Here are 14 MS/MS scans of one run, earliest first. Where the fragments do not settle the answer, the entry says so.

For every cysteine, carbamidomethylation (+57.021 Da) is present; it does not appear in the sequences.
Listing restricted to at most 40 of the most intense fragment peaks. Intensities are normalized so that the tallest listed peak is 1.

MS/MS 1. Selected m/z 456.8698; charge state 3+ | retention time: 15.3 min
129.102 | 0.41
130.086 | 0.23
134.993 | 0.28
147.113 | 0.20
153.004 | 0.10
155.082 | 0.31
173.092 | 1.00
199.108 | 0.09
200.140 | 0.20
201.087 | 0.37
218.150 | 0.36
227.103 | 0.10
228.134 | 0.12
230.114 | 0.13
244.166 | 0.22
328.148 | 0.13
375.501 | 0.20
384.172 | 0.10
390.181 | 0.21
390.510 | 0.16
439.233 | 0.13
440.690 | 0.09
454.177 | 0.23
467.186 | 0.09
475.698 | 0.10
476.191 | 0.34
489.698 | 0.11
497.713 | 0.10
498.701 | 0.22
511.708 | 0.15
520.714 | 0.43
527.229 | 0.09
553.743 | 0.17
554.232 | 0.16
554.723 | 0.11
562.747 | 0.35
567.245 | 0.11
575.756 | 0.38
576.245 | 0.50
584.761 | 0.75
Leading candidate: AEPEKTEGAAEAK + a calcium ion in place of two protons (+37.947 Da) (site open) (tentative)
Fragment annotation: 147.113 -> y1; 218.150 -> y2; 584.761 -> y11++; 201.087 -> b2; 476.191 -> b9++; 511.708 -> b10++; 129.102 -> y1-H2O; 130.086 -> y1-NH3; 200.140 -> y2-H2O; 527.229 -> y10-H2O++; 575.756 -> y11-H2O++; 576.245 -> y11-NH3++; 467.186 -> b9-H2O++; 173.092 -> a2; 199.108 -> internal EP-CO; 227.103 -> internal EP

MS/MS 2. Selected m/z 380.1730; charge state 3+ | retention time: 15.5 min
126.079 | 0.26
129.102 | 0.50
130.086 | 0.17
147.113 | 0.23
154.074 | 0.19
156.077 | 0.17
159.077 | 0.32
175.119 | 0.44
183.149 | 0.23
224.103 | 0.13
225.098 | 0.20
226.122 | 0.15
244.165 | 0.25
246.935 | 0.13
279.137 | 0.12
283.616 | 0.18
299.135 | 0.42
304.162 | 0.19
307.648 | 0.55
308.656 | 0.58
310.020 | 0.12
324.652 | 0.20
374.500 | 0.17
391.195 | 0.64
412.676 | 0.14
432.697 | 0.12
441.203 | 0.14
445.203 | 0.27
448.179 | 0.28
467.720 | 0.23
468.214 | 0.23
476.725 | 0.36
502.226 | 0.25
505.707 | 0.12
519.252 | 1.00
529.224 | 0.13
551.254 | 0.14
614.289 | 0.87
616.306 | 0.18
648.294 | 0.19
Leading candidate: DAAAAKEEAPK plus a calcium ion in place of two protons (+37.947 Da), site not determined (tentative)
Fragment annotation: 147.113 -> y1; 244.165 -> y2; 441.203 -> y8++; 476.725 -> y9++; 448.179 -> b9++; 129.102 -> y1-H2O; 130.086 -> y1-NH3; 432.697 -> y8-NH3++; 467.720 -> y9-H2O++; 468.214 -> y9-NH3++; 159.077 -> a2; 374.500 -> parent-NH3+++

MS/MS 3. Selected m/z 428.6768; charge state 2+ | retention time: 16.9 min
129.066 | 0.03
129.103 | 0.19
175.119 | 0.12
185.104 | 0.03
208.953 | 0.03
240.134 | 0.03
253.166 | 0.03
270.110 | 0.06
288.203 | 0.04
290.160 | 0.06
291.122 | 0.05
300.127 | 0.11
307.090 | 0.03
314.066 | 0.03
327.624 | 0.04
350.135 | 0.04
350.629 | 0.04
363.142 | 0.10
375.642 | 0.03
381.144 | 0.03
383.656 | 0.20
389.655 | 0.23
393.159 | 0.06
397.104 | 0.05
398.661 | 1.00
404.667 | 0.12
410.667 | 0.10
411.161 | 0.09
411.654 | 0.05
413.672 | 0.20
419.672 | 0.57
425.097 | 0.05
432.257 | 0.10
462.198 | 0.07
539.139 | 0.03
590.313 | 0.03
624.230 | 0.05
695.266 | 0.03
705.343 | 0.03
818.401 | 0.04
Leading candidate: AGEEGSIR with a calcium ion in place of two protons (+37.947 Da); the site is not settled (leaning)
Fragment annotation: 175.119 -> y1; 288.203 -> y2; 432.257 -> y4; 393.159 -> y7++; 129.066 -> b2; 425.097 -> b4; 397.104 -> a4; 419.672 -> parent-H2O++

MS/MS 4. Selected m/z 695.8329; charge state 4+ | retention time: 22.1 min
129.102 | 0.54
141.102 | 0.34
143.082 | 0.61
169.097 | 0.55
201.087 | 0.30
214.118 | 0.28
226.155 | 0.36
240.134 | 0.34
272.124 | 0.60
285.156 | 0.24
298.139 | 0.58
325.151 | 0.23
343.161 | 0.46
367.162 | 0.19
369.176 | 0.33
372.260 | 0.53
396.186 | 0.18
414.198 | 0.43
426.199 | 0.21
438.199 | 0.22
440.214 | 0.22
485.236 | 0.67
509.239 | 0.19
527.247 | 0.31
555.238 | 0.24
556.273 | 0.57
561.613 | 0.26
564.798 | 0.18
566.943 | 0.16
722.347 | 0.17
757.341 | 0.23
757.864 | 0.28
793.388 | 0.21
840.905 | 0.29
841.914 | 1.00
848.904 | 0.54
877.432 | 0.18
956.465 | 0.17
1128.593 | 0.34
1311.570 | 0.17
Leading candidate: AAEAAAAP(+15.99)AESAAPAAGEEPSKEEGEPKK (leaning)
Fragment annotation: 372.260 -> y3; 1128.593 -> y10; 564.798 -> y10++; 722.347 -> y13++; 757.864 -> y14++; 793.388 -> y15++; 841.914 -> y16++; 561.613 -> y16+++; 877.432 -> y17++; 956.465 -> y19++; 143.082 -> b2; 272.124 -> b3; 343.161 -> b4; 414.198 -> b5; 485.236 -> b6; 556.273 -> b7; 129.102 -> y1-H2O; 325.151 -> b4-H2O; 396.186 -> b5-H2O; 141.102 -> internal AP-CO; 169.097 -> internal AP; 201.087 -> internal AE; 214.118 -> internal AAA; 226.155 -> internal PK; 240.134 -> internal AAP; 285.156 -> internal AAAA; 426.199 -> internal PAAGE; 555.238 -> internal PAAGEE

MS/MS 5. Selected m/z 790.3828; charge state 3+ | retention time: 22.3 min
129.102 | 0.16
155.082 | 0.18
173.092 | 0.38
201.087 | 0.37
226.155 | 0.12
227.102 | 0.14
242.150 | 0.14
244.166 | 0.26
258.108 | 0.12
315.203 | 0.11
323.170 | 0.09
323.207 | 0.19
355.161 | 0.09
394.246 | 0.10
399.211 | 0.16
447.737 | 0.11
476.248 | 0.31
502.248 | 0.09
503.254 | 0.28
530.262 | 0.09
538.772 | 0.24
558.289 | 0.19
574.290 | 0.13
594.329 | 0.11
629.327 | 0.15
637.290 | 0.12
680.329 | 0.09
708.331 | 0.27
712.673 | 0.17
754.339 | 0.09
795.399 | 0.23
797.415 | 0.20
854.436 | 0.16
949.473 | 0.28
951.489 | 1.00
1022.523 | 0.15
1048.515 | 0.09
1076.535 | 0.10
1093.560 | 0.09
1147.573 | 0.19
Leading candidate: AEQHGAPEQAAAGKSHGDLGGSYK selected as M+3 (doubtful)
Fragment annotation: 201.087 -> b2; 129.102 -> y1-H2O; 708.331 -> b15-H2O++; 173.092 -> a2

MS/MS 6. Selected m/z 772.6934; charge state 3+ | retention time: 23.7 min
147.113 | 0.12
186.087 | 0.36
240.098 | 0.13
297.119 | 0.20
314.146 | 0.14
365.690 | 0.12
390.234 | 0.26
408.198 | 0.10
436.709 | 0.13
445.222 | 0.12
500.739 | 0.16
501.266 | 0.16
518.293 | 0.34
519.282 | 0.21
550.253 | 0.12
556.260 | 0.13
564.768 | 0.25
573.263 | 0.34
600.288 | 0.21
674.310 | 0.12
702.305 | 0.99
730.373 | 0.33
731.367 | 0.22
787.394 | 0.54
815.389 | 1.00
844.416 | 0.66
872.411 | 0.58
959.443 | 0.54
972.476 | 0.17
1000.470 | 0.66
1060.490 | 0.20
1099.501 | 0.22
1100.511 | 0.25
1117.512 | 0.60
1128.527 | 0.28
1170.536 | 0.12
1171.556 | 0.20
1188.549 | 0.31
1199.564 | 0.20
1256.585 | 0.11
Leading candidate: SREAEELGQQAGTN(+0.98)GGPDQGSVK (confident)
Fragment annotation: 147.113 -> y1; 390.234 -> y4; 518.293 -> y5; 730.373 -> y7; 365.690 -> y7++; 787.394 -> y8; 844.416 -> y9; 959.443 -> y10; 1060.490 -> y11; 1117.512 -> y12; 1188.549 -> y13; 573.263 -> b5; 702.305 -> b6; 815.389 -> b7; 408.198 -> b7++; 872.411 -> b8; 436.709 -> b8++; 1000.470 -> b9; 500.739 -> b9++; 1128.527 -> b10; 564.768 -> b10++; 1199.564 -> b11; 600.288 -> b11++; 1256.585 -> b12; 501.266 -> y5-NH3; 1099.501 -> y12-H2O; 550.253 -> y12-H2O++; 1170.536 -> y13-H2O; 556.260 -> b10-NH3++; 674.310 -> a6; 972.476 -> a9; 186.087 -> internal GQ; 314.146 -> internal GQQ; 1100.511 -> y12-H2O isotope

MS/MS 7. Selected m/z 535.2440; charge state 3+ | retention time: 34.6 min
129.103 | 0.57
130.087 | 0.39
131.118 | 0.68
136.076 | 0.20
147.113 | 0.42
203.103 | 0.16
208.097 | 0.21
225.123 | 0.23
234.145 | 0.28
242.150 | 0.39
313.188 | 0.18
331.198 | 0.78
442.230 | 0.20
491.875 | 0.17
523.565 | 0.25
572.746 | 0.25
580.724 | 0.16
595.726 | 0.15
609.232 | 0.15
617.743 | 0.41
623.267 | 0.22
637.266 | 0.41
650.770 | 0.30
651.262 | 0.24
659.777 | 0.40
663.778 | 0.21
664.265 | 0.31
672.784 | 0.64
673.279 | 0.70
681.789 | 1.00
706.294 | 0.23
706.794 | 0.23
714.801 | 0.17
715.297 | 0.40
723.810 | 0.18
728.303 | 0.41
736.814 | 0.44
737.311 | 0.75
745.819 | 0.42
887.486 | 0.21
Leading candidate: LQGTLFSTEEEPSK, carrying a calcium ion in place of two protons (+37.947 Da) at an undetermined site (tentative)
Fragment annotation: 147.113 -> y1; 234.145 -> y2; 331.198 -> y3; 681.789 -> y12++; 745.819 -> y13++; 242.150 -> b2; 129.103 -> y1-H2O; 130.087 -> y1-NH3; 313.188 -> y3-H2O; 442.230 -> y4-H2O; 672.784 -> y12-H2O++; 673.279 -> y12-NH3++; 736.814 -> y13-H2O++; 737.311 -> y13-NH3++; 225.123 -> b2-NH3

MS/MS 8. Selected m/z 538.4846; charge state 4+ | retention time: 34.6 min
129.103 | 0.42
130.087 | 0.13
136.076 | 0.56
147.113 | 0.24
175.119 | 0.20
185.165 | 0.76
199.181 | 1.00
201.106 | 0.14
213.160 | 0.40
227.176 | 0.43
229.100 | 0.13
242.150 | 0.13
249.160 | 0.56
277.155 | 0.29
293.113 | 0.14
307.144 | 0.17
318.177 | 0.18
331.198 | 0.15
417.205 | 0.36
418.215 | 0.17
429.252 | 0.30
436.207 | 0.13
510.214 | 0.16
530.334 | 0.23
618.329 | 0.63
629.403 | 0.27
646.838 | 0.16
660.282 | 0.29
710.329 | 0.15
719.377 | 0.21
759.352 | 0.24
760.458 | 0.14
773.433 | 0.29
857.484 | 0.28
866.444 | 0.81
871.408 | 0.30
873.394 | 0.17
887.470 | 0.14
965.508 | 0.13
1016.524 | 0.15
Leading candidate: M(+15.99)HS(-18.01)VGICGSDVHYWEYGR (doubtful); alternatively M(+15.99)HSVGICGSD(-18.01)VHYWEYGR (doubtful)
The peaks do not settle the modification site.
Fragment annotation for the leading candidate: 175.119 -> y1; 710.329 -> y5; 873.394 -> y6; 510.214 -> b5; 136.076 -> immonium Y

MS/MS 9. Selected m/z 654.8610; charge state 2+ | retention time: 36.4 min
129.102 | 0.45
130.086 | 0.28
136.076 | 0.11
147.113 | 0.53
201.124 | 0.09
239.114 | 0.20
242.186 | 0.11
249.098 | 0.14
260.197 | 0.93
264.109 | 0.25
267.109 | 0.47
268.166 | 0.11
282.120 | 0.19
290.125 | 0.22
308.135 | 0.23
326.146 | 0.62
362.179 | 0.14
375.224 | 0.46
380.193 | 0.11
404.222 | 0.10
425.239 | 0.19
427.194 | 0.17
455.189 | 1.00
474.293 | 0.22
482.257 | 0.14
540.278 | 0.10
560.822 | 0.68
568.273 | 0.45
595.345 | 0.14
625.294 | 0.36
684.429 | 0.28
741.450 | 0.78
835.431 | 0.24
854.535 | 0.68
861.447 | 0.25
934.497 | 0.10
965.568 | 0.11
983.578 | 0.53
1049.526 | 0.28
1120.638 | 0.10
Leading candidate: STHELGPLVDLK (confident)
Fragment annotation: 147.113 -> y1; 260.197 -> y2; 375.224 -> y3; 474.293 -> y4; 684.429 -> y6; 741.450 -> y7; 854.535 -> y8; 983.578 -> y9; 1120.638 -> y10; 560.822 -> y10++; 326.146 -> b3; 455.189 -> b4; 568.273 -> b5; 625.294 -> b6; 835.431 -> b8; 934.497 -> b9; 1049.526 -> b10; 129.102 -> y1-H2O; 130.086 -> y1-NH3; 242.186 -> y2-H2O; 965.568 -> y9-H2O; 308.135 -> b3-H2O; 427.194 -> a4; 540.278 -> a5; 239.114 -> internal TH; 249.098 -> internal HE-H2O; 267.109 -> internal HE; 268.166 -> internal LGP; 362.179 -> internal HEL-H2O; 380.193 -> internal HEL; 425.239 -> internal PLVD

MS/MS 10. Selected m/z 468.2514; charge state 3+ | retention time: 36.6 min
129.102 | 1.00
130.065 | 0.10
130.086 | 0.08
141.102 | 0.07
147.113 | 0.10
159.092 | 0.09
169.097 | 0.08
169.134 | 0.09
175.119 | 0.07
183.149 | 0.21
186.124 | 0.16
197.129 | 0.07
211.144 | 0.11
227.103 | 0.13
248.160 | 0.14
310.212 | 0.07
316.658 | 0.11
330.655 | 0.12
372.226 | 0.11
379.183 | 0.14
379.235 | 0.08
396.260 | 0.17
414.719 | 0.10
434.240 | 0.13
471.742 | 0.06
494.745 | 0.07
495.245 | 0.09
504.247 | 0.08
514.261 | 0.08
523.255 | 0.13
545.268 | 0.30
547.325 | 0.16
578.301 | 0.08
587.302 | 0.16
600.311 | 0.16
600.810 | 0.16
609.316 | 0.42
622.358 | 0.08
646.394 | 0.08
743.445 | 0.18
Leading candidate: GKPLPEPVLWTK with a calcium ion in place of two protons (+37.947 Da) (unlocalised) (fairly confident)
Fragment annotation: 147.113 -> y1; 248.160 -> y2; 434.240 -> y3; 547.325 -> y4; 646.394 -> y5; 743.445 -> y6; 372.226 -> y6++; 504.247 -> y8++; 609.316 -> y10++; 186.124 -> b2; 396.260 -> b4; 330.655 -> b6++; 379.183 -> b7++; 578.301 -> b10++; 129.102 -> y1-H2O; 130.086 -> y1-NH3; 495.245 -> y8-H2O++; 600.311 -> y10-H2O++; 169.097 -> b2-NH3; 379.235 -> b4-NH3; 169.134 -> internal PV-CO; 183.149 -> internal PL-CO; 197.129 -> internal PV; 211.144 -> internal PL; 310.212 -> internal PVL; 159.092 -> immonium W; 600.810 -> y10-H2O++ isotope

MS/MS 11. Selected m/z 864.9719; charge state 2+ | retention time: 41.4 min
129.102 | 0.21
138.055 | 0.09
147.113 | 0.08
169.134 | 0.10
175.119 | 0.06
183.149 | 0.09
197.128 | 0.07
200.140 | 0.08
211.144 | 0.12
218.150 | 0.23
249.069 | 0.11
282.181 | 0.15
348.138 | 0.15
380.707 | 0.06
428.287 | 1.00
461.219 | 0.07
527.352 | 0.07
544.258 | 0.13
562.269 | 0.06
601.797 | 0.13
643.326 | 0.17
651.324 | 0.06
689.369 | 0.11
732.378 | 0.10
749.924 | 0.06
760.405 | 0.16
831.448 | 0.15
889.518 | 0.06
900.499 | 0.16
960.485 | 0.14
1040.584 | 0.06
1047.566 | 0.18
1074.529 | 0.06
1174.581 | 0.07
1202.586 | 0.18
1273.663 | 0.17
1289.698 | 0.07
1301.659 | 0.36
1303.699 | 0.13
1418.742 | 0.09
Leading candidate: M(+15.99)FVLT(-18.01)VAAENQVPLAK (leaning)
Fragment annotation: 147.113 -> y1; 218.150 -> y2; 428.287 -> y4; 527.352 -> y5; 689.369 -> b6; 760.405 -> b7; 831.448 -> b8; 960.485 -> b9; 1074.529 -> b10; 1202.586 -> b11; 1301.659 -> b12; 129.102 -> y1-H2O; 200.140 -> y2-H2O; 1273.663 -> a12; 169.134 -> internal LT(-18.01)-CO; 183.149 -> internal PL-CO; 197.128 -> internal LT(-18.01); 211.144 -> internal PL; 282.181 -> internal PLA

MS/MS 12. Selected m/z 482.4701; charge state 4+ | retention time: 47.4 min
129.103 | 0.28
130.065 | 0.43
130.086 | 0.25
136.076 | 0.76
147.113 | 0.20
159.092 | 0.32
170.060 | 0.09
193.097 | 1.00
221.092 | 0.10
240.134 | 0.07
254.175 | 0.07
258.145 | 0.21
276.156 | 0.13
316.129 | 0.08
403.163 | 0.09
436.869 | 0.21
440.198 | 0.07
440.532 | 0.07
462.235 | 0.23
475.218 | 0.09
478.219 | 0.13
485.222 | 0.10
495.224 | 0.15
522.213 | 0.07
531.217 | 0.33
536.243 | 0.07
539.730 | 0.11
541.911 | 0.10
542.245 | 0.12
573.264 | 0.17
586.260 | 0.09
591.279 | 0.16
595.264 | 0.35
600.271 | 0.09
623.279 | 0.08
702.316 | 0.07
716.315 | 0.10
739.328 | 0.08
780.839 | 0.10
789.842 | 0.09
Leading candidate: GYTSWSLLDKFEWEK and a calcium ion in place of two protons (+37.947 Da), position not fixed by the fragments (tentative)
Fragment annotation: 147.113 -> y1; 276.156 -> y2; 462.235 -> y3; 591.279 -> y4; 221.092 -> b2; 595.264 -> b10++; 129.103 -> y1-H2O; 130.086 -> y1-NH3; 258.145 -> y2-H2O; 573.264 -> y4-H2O; 586.260 -> b10-H2O++; 193.097 -> a2; 478.219 -> parent-NH3++++; 316.129 -> internal EW; 136.076 -> immonium Y; 159.092 -> immonium W

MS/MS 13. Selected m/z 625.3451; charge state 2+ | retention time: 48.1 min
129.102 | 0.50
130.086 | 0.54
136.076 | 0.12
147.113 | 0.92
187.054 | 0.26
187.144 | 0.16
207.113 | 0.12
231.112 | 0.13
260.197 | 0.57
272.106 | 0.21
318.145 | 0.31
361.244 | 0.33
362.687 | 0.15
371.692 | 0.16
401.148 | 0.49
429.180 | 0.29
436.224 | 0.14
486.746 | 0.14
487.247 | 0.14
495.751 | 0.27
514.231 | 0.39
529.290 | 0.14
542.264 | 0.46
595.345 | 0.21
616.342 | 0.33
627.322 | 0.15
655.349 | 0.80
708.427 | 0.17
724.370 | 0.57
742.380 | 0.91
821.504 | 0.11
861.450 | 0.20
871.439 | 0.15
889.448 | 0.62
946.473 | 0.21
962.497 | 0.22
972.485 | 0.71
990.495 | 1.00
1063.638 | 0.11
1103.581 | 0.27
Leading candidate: M(+15.99)GIE(-18.01)ILSFTIK (leaning)
Fragment annotation: 147.113 -> y1; 260.197 -> y2; 361.244 -> y3; 595.345 -> y5; 708.427 -> y6; 318.145 -> b3; 429.180 -> b4; 542.264 -> b5; 655.349 -> b6; 742.380 -> b7; 889.448 -> b8; 990.495 -> b9; 1103.581 -> b10; 129.102 -> y1-H2O; 130.086 -> y1-NH3; 187.054 -> b2-H2O; 724.370 -> b7-H2O; 871.439 -> b8-H2O; 972.485 -> b9-H2O; 861.450 -> a8; 962.497 -> a9; 616.342 -> parent-H2O++

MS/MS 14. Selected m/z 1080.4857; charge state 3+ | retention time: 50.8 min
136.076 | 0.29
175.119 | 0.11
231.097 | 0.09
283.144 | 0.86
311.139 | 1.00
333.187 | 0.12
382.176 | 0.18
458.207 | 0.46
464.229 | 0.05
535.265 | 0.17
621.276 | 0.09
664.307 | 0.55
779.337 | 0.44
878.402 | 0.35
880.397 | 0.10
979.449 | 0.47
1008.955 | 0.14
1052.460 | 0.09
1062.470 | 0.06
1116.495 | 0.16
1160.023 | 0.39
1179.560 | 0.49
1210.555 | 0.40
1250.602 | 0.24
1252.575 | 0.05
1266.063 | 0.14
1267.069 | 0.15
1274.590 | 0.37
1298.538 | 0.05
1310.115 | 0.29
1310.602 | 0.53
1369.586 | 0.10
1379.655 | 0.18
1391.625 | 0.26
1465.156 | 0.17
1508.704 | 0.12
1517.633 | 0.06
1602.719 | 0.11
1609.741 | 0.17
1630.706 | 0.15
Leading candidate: no peptide assigned

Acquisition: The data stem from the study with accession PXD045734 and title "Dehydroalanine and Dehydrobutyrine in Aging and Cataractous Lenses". Sampled organism(s): Homo sapiens. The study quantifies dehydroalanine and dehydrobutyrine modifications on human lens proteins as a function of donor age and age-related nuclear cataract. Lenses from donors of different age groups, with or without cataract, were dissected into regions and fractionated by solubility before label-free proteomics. Peptides were generated by digestion with trypsin. Precursors were fragmented using HCD; instrument: Q Exactive.